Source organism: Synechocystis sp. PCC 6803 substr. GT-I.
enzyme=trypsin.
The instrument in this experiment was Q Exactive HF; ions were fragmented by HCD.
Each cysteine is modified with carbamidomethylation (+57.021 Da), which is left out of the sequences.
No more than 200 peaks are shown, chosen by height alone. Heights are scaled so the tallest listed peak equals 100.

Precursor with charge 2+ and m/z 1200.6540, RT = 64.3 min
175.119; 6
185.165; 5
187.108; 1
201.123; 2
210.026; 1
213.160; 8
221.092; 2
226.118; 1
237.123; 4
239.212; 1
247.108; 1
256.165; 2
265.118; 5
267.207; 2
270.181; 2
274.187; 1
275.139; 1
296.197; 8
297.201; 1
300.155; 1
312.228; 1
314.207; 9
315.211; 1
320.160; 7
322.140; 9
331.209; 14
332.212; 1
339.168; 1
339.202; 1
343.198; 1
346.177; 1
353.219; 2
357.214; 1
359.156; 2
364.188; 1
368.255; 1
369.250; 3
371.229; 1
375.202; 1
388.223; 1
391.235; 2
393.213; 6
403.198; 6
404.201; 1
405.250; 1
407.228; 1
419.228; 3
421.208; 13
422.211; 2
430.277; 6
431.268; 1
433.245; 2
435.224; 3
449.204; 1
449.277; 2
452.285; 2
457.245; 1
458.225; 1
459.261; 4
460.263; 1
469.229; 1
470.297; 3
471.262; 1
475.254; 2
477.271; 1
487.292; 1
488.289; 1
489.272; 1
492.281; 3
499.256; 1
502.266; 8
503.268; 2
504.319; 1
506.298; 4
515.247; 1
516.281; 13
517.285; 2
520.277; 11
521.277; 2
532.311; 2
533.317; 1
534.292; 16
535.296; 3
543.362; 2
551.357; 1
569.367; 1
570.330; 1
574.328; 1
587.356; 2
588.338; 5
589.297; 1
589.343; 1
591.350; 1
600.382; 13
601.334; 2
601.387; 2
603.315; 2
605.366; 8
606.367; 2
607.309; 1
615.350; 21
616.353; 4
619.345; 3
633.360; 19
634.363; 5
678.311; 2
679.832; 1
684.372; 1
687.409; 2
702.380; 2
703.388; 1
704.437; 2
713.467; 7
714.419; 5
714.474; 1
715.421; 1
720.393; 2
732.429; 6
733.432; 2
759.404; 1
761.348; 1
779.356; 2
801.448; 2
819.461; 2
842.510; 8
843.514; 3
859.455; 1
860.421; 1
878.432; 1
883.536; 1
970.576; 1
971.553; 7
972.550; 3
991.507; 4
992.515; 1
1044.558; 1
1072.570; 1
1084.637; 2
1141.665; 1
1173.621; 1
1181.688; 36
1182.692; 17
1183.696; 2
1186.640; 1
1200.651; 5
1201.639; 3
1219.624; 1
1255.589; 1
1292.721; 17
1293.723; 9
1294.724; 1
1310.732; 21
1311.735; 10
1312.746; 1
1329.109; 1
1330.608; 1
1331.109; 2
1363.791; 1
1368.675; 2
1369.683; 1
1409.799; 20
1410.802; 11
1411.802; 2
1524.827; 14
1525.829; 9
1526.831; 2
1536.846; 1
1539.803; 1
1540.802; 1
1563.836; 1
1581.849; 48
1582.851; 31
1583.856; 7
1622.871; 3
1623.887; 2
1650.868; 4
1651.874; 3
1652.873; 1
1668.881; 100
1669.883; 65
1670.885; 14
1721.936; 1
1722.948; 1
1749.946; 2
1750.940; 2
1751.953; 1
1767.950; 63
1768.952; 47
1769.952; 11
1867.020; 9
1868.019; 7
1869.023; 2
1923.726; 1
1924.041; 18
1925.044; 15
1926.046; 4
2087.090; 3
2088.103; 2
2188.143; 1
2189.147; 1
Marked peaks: 175.119 y_1, 274.187 y_2, 331.209 y_3, 430.277 y_4, 543.362 y_5, 600.382 y_6, 713.467 y_7, 842.510 y_8, 971.553 y_9, 1084.637 y_10, 1181.688 y_11, 591.350 y_11^2, 1310.732 y_12, 1409.799 y_13, 1524.827 y_14, 1581.849 y_15, 1668.881 y_16, 1767.950 y_17, 1867.020 y_18, 1924.041 y_19, 2087.090 y_20, 2188.143 y_21, 213.160 b_2, 314.207 b_3, 477.271 b_4, 534.292 b_5, 633.360 b_6, 732.429 b_7, 819.461 b_8, 991.507 b_10, 1219.624 b_12, 1292.721 y_12-H2O, 1563.836 y_15-H2O, 1650.868 y_16-H2O, 1749.946 y_17-H2O, 296.197 b_3-H2O, 459.261 b_4-H2O, 516.281 b_5-H2O, 615.350 b_6-H2O, 714.419 b_7-H2O, 801.448 b_8-H2O, 1072.570 b_11-H2O, 1540.802 b_15-H2O, 185.165 a_2, 449.277 a_4, 506.298 a_5, 605.366 a_6, 704.437 a_7, 1200.651 parent^2, 187.108 int(VS), 201.123 int(VT), 221.092 int(YG), 237.123 int(TY-CO), 247.108 int(TY-H2O), 256.165 int(GVV), 265.118 int(TY), 270.181 int(GLV), 300.155 int(EIG), 320.160 int(YGV), 322.140 int(TYG), 343.198 int(GVVS), 346.177 int(VTY-H2O), 359.156 int(VSGD), 364.188 int(VTY), 369.250 int(LVGV), 419.228 int(YGVV), 421.208 int(VTYG), 469.229 int(T[Formyl]PIE), 297.201 b_3-H2O 13C, 315.211 b_3 13C, 332.212 y_3 13C, 422.211 int(VTYG) 13C, 460.263 b_4-H2O 13C, 517.285 b_5-H2O 13C, 535.296 b_5 13C, 601.387 y_6 13C, 606.367 a_6 13C, 616.353 b_6-H2O 13C, 634.363 b_6 13C, 714.474 y_7 13C, 715.421 b_7-H2O 13C, 733.432 b_7 13C, 843.514 y_8 13C, 972.550 y_9 13C, 992.515 b_10 13C, 1182.692 y_11 13C, 1183.696 y_11 13C2, 1293.723 y_12-H2O 13C, 1294.724 y_12-H2O 13C2, 1311.735 y_12 13C, 1312.746 y_12 13C2, 1410.802 y_13 13C, 1411.802 y_13 13C2, 1525.829 y_14 13C, 1526.831 y_14 13C2, 1582.851 y_15 13C, 1583.856 y_15 13C2, 1651.874 y_16-H2O 13C, 1652.873 y_16-H2O 13C2, 1669.883 y_16 13C, 1670.885 y_16 13C2, 1750.940 y_17-H2O 13C, 1751.953 y_17-H2O 13C2, 1768.952 y_17 13C, 1769.952 y_17 13C2, 1868.019 y_18 13C, 1869.023 y_18 13C2, 1925.044 y_19 13C, 1926.046 y_19 13C2, 2088.103 y_20 13C, 2189.147 y_21 13C
Putative peptide: LVTYGVVSGDVT[Formyl]PIEEIGLVGVR (confidence 90%)
Modifications: formylation on T12
Molecular formula: C108H178N26O35
Share of listed intensity explained: 87%
Bond coverage: 21 of 22
Protein: Allophycocyanin alpha chain (apcA, Q01951)
Species: Synechocystis sp.